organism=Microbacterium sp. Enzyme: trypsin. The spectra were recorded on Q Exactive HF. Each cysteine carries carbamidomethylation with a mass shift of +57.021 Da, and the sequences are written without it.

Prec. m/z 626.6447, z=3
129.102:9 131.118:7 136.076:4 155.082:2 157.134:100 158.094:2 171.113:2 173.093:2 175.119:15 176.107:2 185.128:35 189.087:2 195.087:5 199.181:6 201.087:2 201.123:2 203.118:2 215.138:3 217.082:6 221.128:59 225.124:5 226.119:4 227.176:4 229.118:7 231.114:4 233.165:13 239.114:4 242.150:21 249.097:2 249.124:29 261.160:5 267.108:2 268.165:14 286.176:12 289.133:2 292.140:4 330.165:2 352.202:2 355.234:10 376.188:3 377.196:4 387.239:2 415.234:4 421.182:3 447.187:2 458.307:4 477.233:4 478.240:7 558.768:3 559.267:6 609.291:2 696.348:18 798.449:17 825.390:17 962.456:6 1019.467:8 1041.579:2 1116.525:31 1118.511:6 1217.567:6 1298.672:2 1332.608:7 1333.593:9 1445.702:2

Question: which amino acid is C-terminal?
R, arginine.

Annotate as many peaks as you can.
y1 = 175.12, y3 = 377.20, y4 = 478.24, y6 = 696.35, y7 = 825.39, y8 = 962.46, y9 = 1019.47, y10 = 1116.53, y10++ = 558.77, y11 = 1217.57, y11++ = 609.29, y12 = 1332.61, y13 = 1445.70, b2 = 185.13, b3 = 286.18, y1-NH3 = 158.09, y2-NH3 = 289.13, y4-NH3++ = 231.11, b3-H2O = 268.17, b4-H2O = 415.23, a2 = 157.13, PG internal = 155.08, TA internal = 173.09, DT-CO internal = 189.09, GH internal = 195.09, EA internal = 201.09, ID-CO internal = 201.12, IT internal = 215.14, DT internal = 217.08, TF-CO internal = 221.13, ID internal = 229.12, FI-CO internal = 233.17, HE-CO internal = 239.11, HE-H2O internal = 249.10, TF internal = 249.12, FI internal = 261.16, HE internal = 267.11, PGH internal = 292.14, IDT internal = 330.17, FID internal = 376.19, PGHE internal = 421.18, TFID internal = 477.23

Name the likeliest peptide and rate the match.
AITFIDTPGHEAFTAMR
Match probability: 99%

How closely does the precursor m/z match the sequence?
Computed m/z 626.6453, giving -1.0 ppm error.